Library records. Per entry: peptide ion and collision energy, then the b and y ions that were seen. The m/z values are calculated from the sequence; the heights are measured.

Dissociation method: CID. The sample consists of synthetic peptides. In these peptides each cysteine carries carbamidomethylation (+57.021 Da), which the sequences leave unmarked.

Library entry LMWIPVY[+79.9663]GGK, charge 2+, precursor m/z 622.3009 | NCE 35
700.307 : 1.000 [y6]
431.211 : 0.390 [b3]
544.295 : 0.380 [b4]
813.391 : 0.340 [y7]
500.239 : 0.300 [y8²⁺]
999.470 : 0.270 [y8]
245.132 : 0.060 [b2]
565.759 : 0.040 [y9²⁺]
350.657 : 0.020 [y6²⁺]
504.185 : 0.020 [y4]
983.446 : 0.020 [b7]
740.416 : 0.010 [b6]

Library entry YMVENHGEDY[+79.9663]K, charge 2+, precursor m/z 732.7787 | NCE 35
1075.415 : 1.000 [b9]
390.142 : 0.860 [y2]
585.727 : 0.550 [y9²⁺]
942.335 : 0.330 [y7]
691.233 : 0.300 [y5]
1170.446 : 0.280 [y9]
828.292 : 0.220 [y6]
960.388 : 0.180 [b8]
1071.378 : 0.170 [y8]
295.111 : 0.160 [b2]
774.324 : 0.160 [b6]
651.247 : 0.150 [y10²⁺]
505.169 : 0.130 [y3]
1318.445 : 0.090 [b10]
394.180 : 0.050 [b3]
471.671 : 0.050 [y7²⁺]
523.222 : 0.050 [b4]
536.193 : 0.040 [y8²⁺]
831.345 : 0.040 [b7]
634.212 : 0.030 [y4]
637.265 : 0.030 [b5]
1301.487 : 0.030 [y10]
659.726 : 0.020 [b10²⁺]
480.698 : 0.010 [b8²⁺]
538.211 : 0.010 [b9²⁺]

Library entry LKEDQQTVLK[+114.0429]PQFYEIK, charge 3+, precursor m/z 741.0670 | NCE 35
924.483 : 1.000 [y7]
925.986 : 0.670 [y14²⁺]
640.356 : 0.380 [y9²⁺]
583.814 : 0.280 [y8²⁺]
649.359 : 0.260 [b10²⁺]
942.489 : 0.210 [b8]
1055.573 : 0.200 [b9]
990.507 : 0.140 [y15²⁺]
462.745 : 0.130 [y7²⁺]
981.502 : 0.130 [b15²⁺]
1166.620 : 0.070 [y8]
1297.711 : 0.070 [b10]
699.371 : 0.060 [y5]
843.421 : 0.060 [b7]
260.197 : 0.040 [y2]
1279.704 : 0.040 [y9]
243.632 : 0.030 [b4²⁺]
486.256 : 0.030 [b4]
552.303 : 0.030 [y4]
614.314 : 0.030 [b5]
697.886 : 0.030 [b11²⁺]
827.430 : 0.030 [y6]
835.449 : 0.030 [b13²⁺]
1038.044 : 0.030 [b16²⁺]
242.186 : 0.020 [b2]
371.229 : 0.020 [b3]
528.290 : 0.020 [b9²⁺]
689.890 : 0.020 [y10²⁺]
868.473 : 0.020 [y13²⁺]
389.239 : 0.010 [y3]
422.214 : 0.010 [b7²⁺]
761.915 : 0.010 [b12²⁺]
916.981 : 0.010 [b14²⁺]
1054.555 : 0.010 [y16²⁺]

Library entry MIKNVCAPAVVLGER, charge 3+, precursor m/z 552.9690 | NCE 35
420.751 : 1.000 [y8²⁺]
361.183 : 0.600 [y3]
648.862 : 0.550 [b12²⁺]
573.336 : 0.470 [y5]
817.406 : 0.420 [b7]
840.494 : 0.420 [y8]
542.786 : 0.350 [b10²⁺]
474.267 : 0.340 [y4]
409.207 : 0.320 [b7²⁺]
592.320 : 0.290 [b11²⁺]
706.888 : 0.260 [y13²⁺]
493.252 : 0.250 [b9²⁺]
672.404 : 0.230 [y6]
456.269 : 0.130 [y9²⁺]
536.284 : 0.080 [y10²⁺]
677.373 : 0.080 [b13²⁺]
763.430 : 0.080 [y14²⁺]
457.733 : 0.060 [b8²⁺]
743.441 : 0.060 [y7]
746.369 : 0.060 [b6]
304.162 : 0.050 [y2]
373.688 : 0.050 [b6²⁺]
245.132 : 0.030 [b2]
586.338 : 0.030 [b5]
741.894 : 0.030 [b14²⁺]
911.531 : 0.030 [y9]
985.496 : 0.030 [b9]
287.171 : 0.020 [y5²⁺]
336.706 : 0.020 [y6²⁺]
373.227 : 0.020 [b3]
487.270 : 0.020 [b4]
1084.564 : 0.020 [b10]
175.119 : 0.010 [y1]

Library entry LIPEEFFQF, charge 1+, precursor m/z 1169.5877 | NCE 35
943.420 : 1.000 [y7]
1004.509 : 0.190 [b8]
876.450 : 0.120 [b7]
729.382 : 0.070 [b6]
588.282 : 0.020 [y4]
717.324 : 0.020 [y5]

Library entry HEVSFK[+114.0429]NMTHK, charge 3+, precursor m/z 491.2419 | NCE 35
630.303 : 1.000 [y5]
453.209 : 0.960 [b4]
667.830 : 0.880 [y10²⁺]
663.306 : 0.850 [b10²⁺]
603.308 : 0.670 [y9²⁺]
267.109 : 0.520 [b2]
600.278 : 0.440 [b5]
421.711 : 0.420 [b6²⁺]
436.724 : 0.400 [y6²⁺]
385.219 : 0.390 [y3]
516.260 : 0.360 [y4]
594.777 : 0.360 [b9²⁺]
553.774 : 0.340 [y8²⁺]
366.177 : 0.250 [b3]
510.258 : 0.250 [y7²⁺]
284.172 : 0.160 [y2]
544.253 : 0.100 [b8²⁺]
147.113 : 0.090 [y1]
842.416 : 0.090 [b6]
315.655 : 0.080 [y5²⁺]
872.441 : 0.060 [y6]
1188.547 : 0.040 [b9]
227.108 : 0.030 [b4²⁺]
258.634 : 0.030 [y4²⁺]
300.642 : 0.030 [b5²⁺]
183.592 : 0.020 [b3²⁺]
956.458 : 0.020 [b7]
1019.509 : 0.020 [y7]
1106.541 : 0.020 [y8]

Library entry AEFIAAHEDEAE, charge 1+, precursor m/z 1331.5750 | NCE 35
1184.522 : 1.000 [b11]
1113.485 : 0.730 [b10]
984.442 : 0.520 [b9]
869.415 : 0.380 [b8]
729.269 : 0.330 [y6]
740.373 : 0.250 [b7]
1131.495 : 0.220 [y10]
800.306 : 0.180 [y7]
871.343 : 0.170 [y8]
603.314 : 0.030 [b6]

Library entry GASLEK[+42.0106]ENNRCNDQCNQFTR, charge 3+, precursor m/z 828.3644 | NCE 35
1013.434 : 1.000 [y15²⁺]
1077.956 : 0.900 [y16²⁺]
928.382 : 0.680 [y14²⁺]
863.860 : 0.580 [y13²⁺]
749.817 : 0.390 [y11²⁺]
1068.453 : 0.360 [y8]
757.373 : 0.350 [b7]
765.834 : 0.350 [b13²⁺]
806.839 : 0.350 [y12²⁺]
1030.929 : 0.340 [b17²⁺]
953.426 : 0.270 [y7]
1178.014 : 0.270 [y18²⁺]
423.235 : 0.230 [y3]
665.337 : 0.220 [y5]
708.320 : 0.200 [b12²⁺]
1104.463 : 0.200 [b18²⁺]
909.878 : 0.190 [b15²⁺]
551.294 : 0.180 [y4]
1134.498 : 0.180 [y17²⁺]
1154.987 : 0.170 [b19²⁺]
1182.496 : 0.130 [y9]
628.330 : 0.120 [b6]
671.767 : 0.120 [y10²⁺]
651.299 : 0.090 [b11²⁺]
985.458 : 0.090 [b9]
458.225 : 0.080 [b5]
413.187 : 0.070 [y6²⁺]
276.167 : 0.060 [y2]
591.751 : 0.060 [y9²⁺]
966.900 : 0.060 [b16²⁺]
1141.560 : 0.060 [b10]
534.730 : 0.050 [y8²⁺]
571.283 : 0.050 [b10²⁺]
871.416 : 0.050 [b8]
1301.590 : 0.050 [b11]
1342.526 : 0.050 [y10]
329.182 : 0.020 [b4]
379.190 : 0.020 [b7²⁺]
477.217 : 0.020 [y7²⁺]
493.233 : 0.020 [b9²⁺]
1415.633 : 0.020 [b12]
1658.719 : 0.010 [b14]

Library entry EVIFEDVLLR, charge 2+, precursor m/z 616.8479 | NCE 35
891.493 : 1.000 [y7]
744.425 : 0.680 [y6]
401.287 : 0.470 [y3]
1004.578 : 0.460 [y8]
502.792 : 0.440 [y8²⁺]
288.203 : 0.380 [y2]
500.355 : 0.310 [y4]
446.250 : 0.220 [y7²⁺]
229.118 : 0.170 [b2]
342.202 : 0.120 [b3]
945.493 : 0.120 [b8]
832.409 : 0.070 [b7]
1058.577 : 0.070 [b9]
489.271 : 0.060 [b4]
175.119 : 0.040 [y1]
733.340 : 0.020 [b6]

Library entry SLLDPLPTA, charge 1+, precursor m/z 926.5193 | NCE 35
639.371 : 1.000 [b6]
498.292 : 0.310 [y5]
837.472 : 0.210 [b8]
288.155 : 0.120 [y3]
613.319 : 0.120 [y6]
526.287 : 0.070 [b5]
429.234 : 0.060 [b4]
726.403 : 0.060 [y7]
736.424 : 0.040 [b7]
401.239 : 0.010 [y4]

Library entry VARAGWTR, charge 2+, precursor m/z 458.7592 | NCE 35
590.305 : 1.000 [y5]
175.119 : 0.590 [y1]
742.399 : 0.450 [b7]
519.267 : 0.440 [y4]
327.214 : 0.390 [b3]
641.352 : 0.390 [b6]
373.706 : 0.240 [y6²⁺]
171.113 : 0.190 [b2]
276.167 : 0.170 [y2]
398.251 : 0.150 [b4]
409.225 : 0.130 [y7²⁺]
260.137 : 0.090 [y4²⁺]
199.629 : 0.060 [b4²⁺]
371.703 : 0.060 [b7²⁺]
228.140 : 0.030 [b5²⁺]
321.180 : 0.030 [b6²⁺]
295.656 : 0.020 [y5²⁺]
746.406 : 0.020 [y6]
462.246 : 0.010 [y3]